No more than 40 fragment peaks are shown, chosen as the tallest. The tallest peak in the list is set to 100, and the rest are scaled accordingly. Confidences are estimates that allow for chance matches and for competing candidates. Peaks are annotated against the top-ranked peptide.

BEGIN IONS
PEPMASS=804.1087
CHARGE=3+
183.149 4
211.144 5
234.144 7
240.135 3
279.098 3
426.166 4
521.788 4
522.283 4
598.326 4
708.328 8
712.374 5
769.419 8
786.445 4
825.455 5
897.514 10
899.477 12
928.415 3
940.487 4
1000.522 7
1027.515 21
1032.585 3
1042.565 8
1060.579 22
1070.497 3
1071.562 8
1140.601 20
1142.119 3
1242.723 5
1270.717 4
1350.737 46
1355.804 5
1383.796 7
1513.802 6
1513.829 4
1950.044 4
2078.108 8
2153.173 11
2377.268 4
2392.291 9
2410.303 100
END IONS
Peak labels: y2 +SK at 234.14; y5 +HQV at 598.33; y6 +N at 712.37; y7 +I at 825.46; y8 +D at 940.49; y9 +S at 1027.52; y10 +L at 1140.60; y12 +PL at 1350.74; y13 +Y at 1513.80; y20 at 2153.17; b8 at 769.42; b9 +K at 897.51; b10 +Y at 1060.58; b12 +PL at 1270.72; b13 +L at 1383.80; b18 at 1950.04; b19 +Q at 2078.11; b2-18 at 240.14; b10-18 at 1042.57; b10-18^2 at 521.79; b10-17^2 at 522.28; a10 at 1032.59; a12 at 1242.72; a13 at 1355.80; p at 2410.30; PL-28 internal at 183.15; PL internal at 211.14
Proposed sequence: KEGGLGNLKYPLLSDINHQVSK
Reliability: 99%
Alternative assignments: n/a
Modified residues: none
Monoisotopic mass: 2409.3016 Da
Mass error: +1.1 ppm
Share of listed intensity explained: 82%
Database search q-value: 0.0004
Order not shown by the fragments: K1-E2, G3-L8, P11-L12, S21-K22

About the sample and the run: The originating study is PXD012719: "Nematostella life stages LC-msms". The sample was taken from Nematostella vectensis. Peptides were generated by digestion with trypsin. The peptides were measured on Q Exactive. Note that fragments of known charge are reported as if singly charged.